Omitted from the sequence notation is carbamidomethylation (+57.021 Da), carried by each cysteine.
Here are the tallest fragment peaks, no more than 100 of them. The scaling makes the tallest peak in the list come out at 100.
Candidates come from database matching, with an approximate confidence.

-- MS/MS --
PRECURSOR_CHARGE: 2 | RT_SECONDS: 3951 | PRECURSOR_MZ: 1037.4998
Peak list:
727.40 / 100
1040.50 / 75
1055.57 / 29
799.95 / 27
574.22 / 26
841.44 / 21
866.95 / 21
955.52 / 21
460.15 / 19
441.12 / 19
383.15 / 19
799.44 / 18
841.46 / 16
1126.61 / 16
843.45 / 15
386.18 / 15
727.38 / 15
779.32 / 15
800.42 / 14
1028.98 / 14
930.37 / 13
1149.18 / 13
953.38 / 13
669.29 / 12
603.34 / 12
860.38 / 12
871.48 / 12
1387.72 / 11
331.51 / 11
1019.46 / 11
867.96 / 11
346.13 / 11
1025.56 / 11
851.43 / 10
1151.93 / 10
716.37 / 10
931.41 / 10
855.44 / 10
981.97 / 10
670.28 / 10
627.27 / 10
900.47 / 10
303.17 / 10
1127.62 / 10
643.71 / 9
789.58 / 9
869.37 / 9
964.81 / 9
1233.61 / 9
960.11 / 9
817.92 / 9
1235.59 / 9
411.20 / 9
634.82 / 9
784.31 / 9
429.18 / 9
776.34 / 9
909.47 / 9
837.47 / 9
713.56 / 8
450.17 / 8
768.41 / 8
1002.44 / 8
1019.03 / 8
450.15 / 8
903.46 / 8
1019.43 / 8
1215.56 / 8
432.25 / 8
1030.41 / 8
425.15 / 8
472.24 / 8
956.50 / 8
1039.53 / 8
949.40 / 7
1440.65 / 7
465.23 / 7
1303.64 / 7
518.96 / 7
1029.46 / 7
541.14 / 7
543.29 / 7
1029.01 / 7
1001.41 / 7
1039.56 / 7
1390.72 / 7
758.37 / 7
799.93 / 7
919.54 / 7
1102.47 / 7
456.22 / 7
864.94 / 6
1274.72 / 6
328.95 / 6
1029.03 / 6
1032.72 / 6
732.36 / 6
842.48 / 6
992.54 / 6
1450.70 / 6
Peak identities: 346.13 b3 | 456.22 int. MPIN | 543.29 int. PINFA | 574.22 b5 | 669.29 b6-H2O | 727.40 y6 | 784.31 b7-NH3 | 799.44 y14++ | 841.46 y7 | 1002.44 b9-NH3 | 1019.46 b9 | 1029.01 precursor-NH3++ | 1055.57 y9 | 1102.47 b10-H2O | 1126.61 y10 | 1215.56 b11-H2O | 1387.72 y12
Call: EESMPINFATLNPQEVVR (prob. 90%)
Theoretical neutral mass: 2073.0201 Da; Precursor mass error: -16.9 ppm; Matched intensity: 25%; Bond coverage: 8 of 17

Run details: Conditions of this sample: organism: Macaca fascicularis; material: sperm. The peptides result from digestion with trypsin. Which instrument? timsTOF Pro.